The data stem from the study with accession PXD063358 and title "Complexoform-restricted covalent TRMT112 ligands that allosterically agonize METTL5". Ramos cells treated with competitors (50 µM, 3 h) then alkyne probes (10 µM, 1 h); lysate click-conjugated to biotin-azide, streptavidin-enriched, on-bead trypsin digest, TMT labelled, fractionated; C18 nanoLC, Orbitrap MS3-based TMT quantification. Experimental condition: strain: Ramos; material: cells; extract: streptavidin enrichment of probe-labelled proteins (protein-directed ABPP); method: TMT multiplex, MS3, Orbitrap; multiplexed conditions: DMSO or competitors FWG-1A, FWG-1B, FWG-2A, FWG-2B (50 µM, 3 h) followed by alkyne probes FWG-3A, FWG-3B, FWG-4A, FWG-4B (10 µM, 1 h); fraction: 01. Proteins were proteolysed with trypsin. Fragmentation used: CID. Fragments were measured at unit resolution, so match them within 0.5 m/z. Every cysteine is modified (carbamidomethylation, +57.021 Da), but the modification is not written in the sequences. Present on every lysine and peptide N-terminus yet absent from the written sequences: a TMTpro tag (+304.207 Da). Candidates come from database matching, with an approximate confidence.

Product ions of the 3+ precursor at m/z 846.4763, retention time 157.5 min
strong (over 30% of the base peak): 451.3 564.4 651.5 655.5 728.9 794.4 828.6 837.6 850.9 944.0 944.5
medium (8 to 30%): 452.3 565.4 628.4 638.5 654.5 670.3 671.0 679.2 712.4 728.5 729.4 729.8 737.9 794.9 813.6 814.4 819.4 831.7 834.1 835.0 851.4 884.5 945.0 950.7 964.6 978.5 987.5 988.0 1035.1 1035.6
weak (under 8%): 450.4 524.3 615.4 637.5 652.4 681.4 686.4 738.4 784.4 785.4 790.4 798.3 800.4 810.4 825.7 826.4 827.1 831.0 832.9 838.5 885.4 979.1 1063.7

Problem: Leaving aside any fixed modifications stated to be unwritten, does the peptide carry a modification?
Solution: Yes, the following: oxidation on M3.

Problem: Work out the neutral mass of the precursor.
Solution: The m/z less the proton mass (1.00728), all multiplied by 3, is 2536.407 Da.

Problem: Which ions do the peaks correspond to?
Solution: y1 at 451.3, y2 at 564.4, y3 at 651.5, y3 isotope at 652.4, b3 at 712.4, b11-H2O 2+ at 728.9, b11 2+ at 737.9, b12 2+ at 794.4, b4 at 813.6, y4 at 837.6, y4 isotope at 838.5, b13 2+ at 850.9, b5 at 884.5, b5 isotope at 885.4, b14 2+ at 944.0, y5 at 950.7, b15 2+ at 988.0, y6 at 1063.7

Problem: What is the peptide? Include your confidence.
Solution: FIM[Oxidation]TASSDTTVLIWSLK
ID confidence: almost certain

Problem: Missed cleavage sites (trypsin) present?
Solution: The peptide contains none.